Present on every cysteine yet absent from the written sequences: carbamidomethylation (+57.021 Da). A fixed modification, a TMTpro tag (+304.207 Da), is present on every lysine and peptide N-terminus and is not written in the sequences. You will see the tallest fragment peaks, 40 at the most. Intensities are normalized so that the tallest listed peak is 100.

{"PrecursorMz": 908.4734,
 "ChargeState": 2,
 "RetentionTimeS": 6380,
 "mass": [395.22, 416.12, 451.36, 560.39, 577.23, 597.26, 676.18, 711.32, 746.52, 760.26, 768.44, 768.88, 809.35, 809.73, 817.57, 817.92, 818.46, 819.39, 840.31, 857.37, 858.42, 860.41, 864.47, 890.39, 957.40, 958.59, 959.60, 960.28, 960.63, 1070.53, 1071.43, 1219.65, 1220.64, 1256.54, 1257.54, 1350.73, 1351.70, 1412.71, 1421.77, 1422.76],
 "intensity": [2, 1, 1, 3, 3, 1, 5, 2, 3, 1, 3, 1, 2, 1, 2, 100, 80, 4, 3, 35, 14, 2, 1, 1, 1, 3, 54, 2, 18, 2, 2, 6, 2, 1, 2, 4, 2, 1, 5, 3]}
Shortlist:
#1 VGVWNVPYMANVY, 99%
PTMs: only the fixed ones | Chemical formula: C80[13C]7H127N17[15N]2O21S | Monoisotopic mass: 1814.9350 Da | Precursor mass error: -1.5 ppm | Share of listed intensity explained: 37% | Cleavages seen: 7 of 12 | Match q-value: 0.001 | From protein: Procollagen-lysine,2-oxoglutarate 5-dioxygenase 2 (PLOD2, O00469) | Protein positions: 453-465 | Organism: Homo sapiens | Peptide ends: one end was not made by the enzyme | Residues whose order the peaks leave open: V1-V3, P7-Y8, N11-Y13
Fragment assignments:
y3 +NVY: 395.22
y5 +MA: 597.26
y7 +PY: 857.37
y9 +NV: 1070.53
b3 +VGV: 560.39
b4 +W: 746.52
b5 +N: 860.41
b6 +V: 959.60
b8 +PY: 1219.65
b9 +M: 1350.73
b10 +A: 1421.77
y7-NH3: 840.31
y7 iso1: 858.42
y9 iso1: 1071.43
b8 iso1: 1220.64
b9 iso1: 1351.70
b10 iso1: 1422.76

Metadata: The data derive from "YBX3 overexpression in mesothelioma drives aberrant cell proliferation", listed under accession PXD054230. Sample from Homo sapiens. Sample details: material: cultured cells; mixed conditions: mesothelioma patient-derived cell lines 7T, 8T, 13T and healthy primary control cells. Digestion was done with trypsin. Data were collected with CID fragmentation on Orbitrap Fusion Lumos. The fragment scans are low resolution (about ±0.5 m/z).